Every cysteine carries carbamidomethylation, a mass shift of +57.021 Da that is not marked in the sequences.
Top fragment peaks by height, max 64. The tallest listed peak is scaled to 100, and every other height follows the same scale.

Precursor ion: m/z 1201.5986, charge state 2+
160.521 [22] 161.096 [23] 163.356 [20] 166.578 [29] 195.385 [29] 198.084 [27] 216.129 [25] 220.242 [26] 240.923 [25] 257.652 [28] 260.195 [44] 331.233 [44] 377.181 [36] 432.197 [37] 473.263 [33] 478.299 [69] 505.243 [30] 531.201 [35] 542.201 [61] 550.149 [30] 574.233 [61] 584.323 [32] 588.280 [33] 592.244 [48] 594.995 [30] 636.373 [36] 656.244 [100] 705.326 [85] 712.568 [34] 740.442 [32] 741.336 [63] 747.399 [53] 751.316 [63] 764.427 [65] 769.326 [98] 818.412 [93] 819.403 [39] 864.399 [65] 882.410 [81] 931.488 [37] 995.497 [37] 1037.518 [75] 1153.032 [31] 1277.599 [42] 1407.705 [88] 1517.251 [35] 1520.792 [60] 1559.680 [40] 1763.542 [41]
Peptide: EAM[Oxidation]GHNLIILQEGTDQSAFALK (prob. 0.99)
Monoisotopic mass: 2401.1948 Da | Precursor error: -5.0 ppm | Matched intensity: 62% | Taxon: Flavobacterium johnsoniae | Order not fixed by the main ion series: E1-H5, L10-E12, G13-D15, S17-A18, L21-K22
Ion assignments: y2 (260.195), y3 (331.233), int. SAFA (377.181), y4 (478.299), b5 (542.201), b6-CH4SO (592.244), y6 (636.373), b6 (656.244), b7-CH4SO (705.326), a7 (741.336), y7-NH3 (747.399), b7-H2O (751.316), y7 (764.427), b7 (769.326), b8-CH4SO (818.412), b8-H2O (864.399), b8 (882.410), b9 (995.497), y10 (1037.518), y12-NH3 (1277.599), y13 (1407.705), y14 (1520.792)

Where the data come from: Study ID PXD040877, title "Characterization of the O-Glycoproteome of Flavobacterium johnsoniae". Organism of origin: Flavobacterium johnsoniae UW101. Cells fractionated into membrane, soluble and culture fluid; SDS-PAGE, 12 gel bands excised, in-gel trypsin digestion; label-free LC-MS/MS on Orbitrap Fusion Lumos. Sample details: strain: UW101; material: soluble fraction; extract: SDS-PAGE gel bands, trypsin digest. Protease for the digest: trypsin. The instrument in this experiment was Orbitrap Fusion Lumos.